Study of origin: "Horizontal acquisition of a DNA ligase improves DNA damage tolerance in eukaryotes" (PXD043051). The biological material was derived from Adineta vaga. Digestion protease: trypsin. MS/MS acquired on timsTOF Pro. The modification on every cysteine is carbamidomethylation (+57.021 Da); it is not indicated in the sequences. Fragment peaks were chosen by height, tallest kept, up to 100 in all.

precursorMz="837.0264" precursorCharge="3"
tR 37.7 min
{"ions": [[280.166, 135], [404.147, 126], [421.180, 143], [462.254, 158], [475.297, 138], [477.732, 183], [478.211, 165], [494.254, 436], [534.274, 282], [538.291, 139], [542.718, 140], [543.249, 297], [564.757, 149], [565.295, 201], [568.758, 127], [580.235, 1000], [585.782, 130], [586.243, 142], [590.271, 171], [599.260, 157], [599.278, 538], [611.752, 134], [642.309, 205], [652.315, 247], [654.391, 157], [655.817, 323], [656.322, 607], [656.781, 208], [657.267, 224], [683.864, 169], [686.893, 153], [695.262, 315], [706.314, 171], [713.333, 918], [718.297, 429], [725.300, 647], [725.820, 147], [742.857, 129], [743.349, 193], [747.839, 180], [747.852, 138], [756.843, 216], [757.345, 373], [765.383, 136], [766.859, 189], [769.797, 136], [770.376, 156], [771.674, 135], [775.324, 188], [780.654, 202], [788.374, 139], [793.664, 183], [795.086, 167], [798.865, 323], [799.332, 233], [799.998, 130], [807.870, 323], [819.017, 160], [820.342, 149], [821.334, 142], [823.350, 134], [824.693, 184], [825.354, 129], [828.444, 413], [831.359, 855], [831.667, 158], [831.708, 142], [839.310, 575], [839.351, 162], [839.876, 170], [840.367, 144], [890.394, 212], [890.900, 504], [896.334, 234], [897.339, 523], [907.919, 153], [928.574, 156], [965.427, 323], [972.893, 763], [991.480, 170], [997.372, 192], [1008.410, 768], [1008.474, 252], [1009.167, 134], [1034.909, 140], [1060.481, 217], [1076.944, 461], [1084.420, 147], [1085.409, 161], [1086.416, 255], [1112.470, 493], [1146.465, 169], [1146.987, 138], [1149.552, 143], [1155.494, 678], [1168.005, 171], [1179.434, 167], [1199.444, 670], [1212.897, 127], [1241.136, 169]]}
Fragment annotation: y5 580.235, y6 +N[Deamidated] 695.262, y8 +GS 839.310, y9 +G 896.334, y10 +T 997.372, y11 +S 1084.420, y11 2+ 542.718, y12 +D 1199.444, y14 2+ +HI 725.300, y19 2+ 972.893, y20 2+ +A 1008.410, y21 2+ +H 1076.944, y21 3+ 718.297, y23 3+ +GW 799.332, b4 494.254, b5 +A 565.295, b6 +S 652.315, b10 1060.481, b11 2+ +H 599.278, b12 2+ +I 655.817, b13 2+ +D 713.333, b14 2+ +S 756.843, b18 2+ 907.919, b19 2+ +N[Deamidated] 965.427, b11-H2O 2+ 590.271, b14-H2O 2+ 747.839, prec-NH3 3+ 831.359, b14 2+ iso1 757.345
Interpretation: LGWHASGTYSHIDSTGGSN[Deamidated]GGCMR
Reliability: weak
Also possible: LGWHASGTYSHLDSTGGSN[Deamidated]GGCMR - weak
Observed mass: 2508.057 Da